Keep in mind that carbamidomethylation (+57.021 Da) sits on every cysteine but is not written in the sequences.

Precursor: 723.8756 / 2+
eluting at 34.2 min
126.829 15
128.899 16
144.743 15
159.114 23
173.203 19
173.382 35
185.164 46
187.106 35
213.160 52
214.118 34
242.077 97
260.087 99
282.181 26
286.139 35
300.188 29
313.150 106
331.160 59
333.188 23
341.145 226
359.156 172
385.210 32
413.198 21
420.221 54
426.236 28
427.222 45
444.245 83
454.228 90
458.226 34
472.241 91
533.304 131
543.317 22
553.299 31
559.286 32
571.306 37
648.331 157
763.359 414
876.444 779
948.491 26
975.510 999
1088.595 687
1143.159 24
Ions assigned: 333.188 = y3; 420.221 = y4; 533.304 = y5; 648.331 = y6; 763.359 = y7; 876.444 = y8; 975.510 = y9; 1088.595 = y10; 260.087 = b3; 359.156 = b4; 472.241 = b5; 571.306 = b6; 242.077 = b3-18; 341.145 = b4-18; 454.228 = b5-18; 553.299 = b6-18; 331.160 = a4; 444.245 = a5; 543.317 = a6; 159.114 = int. SV-28; 185.164 = int. VI-28; 187.106 = int. SV; 213.160 = int. VI
Matches: {"GDSVIVIDDLSTGR": "almost certain"}
Modifications: none
Calculated monoisotopic mass: 1445.7362 Da
Precursor mass error: +0.3 ppm
Source protein: dTDP-glucose 4,6-dehydratase 2 (rffG2, A0A0D8FWY1)
Protein positions: 24-37
Order not fixed by the main ion series: G1-S3, T12-R14

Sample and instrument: Sample: Ferrimicrobium acidiphilum DSM 19497. Conditions of this sample: strain: DSM 19497; material: cells. Enzymatic digestion was performed using trypsin. For these measurements the instrument was Orbitrap Fusion and fragmentation was done by HCD.